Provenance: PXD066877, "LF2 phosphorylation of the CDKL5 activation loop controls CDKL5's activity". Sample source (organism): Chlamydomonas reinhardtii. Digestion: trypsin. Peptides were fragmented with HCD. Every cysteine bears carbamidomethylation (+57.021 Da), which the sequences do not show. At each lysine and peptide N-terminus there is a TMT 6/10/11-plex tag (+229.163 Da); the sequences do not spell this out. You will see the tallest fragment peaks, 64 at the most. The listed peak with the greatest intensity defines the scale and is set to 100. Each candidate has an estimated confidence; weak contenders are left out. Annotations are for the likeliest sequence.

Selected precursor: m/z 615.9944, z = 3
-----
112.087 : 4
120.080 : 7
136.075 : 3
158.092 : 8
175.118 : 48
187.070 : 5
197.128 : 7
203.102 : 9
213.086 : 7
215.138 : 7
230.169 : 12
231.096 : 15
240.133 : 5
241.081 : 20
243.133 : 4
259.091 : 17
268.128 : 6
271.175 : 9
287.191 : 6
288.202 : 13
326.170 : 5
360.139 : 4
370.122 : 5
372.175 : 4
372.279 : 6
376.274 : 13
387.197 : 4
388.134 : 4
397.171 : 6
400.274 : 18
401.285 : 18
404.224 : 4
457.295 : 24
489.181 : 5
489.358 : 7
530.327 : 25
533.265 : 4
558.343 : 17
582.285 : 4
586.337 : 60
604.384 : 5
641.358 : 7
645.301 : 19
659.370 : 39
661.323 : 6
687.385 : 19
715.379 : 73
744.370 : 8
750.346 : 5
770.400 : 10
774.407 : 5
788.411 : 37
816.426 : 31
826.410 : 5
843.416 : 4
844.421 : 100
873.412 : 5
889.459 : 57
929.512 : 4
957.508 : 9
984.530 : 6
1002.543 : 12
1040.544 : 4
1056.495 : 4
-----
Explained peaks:
112.087,immonium R-NH3
158.092,y_1-NH3
175.118,y_1
187.070,GE internal
197.128,LT-H2O internal
203.102,TE-CO internal
213.086,TE-H2O internal
215.138,LT internal
230.169,cleaved tag
231.096,TE internal
241.081,EE-H2O internal
243.133,EL internal
259.091,EE internal
271.175,y_2-NH3
287.191,b_1
288.202,y_2
360.139,TEE internal
370.122,EEE-H2O internal
372.175,EEL internal
372.279,a_2
388.134,EEE internal
400.274,b_2
401.285,y_3
457.295,b_3
489.181,TEEE internal
530.327,y_4
558.343,a_4
586.337,b_4
641.358,y_5-H2O
659.370,y_5
687.385,a_5
715.379,b_5
770.400,y_6-H2O
788.411,y_6
816.426,a_6
826.410,b_6-H2O
844.421,b_6
889.459,y_7
929.512,a_7
957.508,b_7
984.530,y_8-H2O
1002.543,y_8
1040.544,b_8-H2O
Putative IDs: {"GLGEEELTEEELLR": 0.99}
Monoisotopic mass: 1844.9570 Da
Precursor error: +2.3 ppm
Cleavages seen: 13 of 13
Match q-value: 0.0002
Neutral mass: 1844.961 Da
Order not fixed by the main ion series: none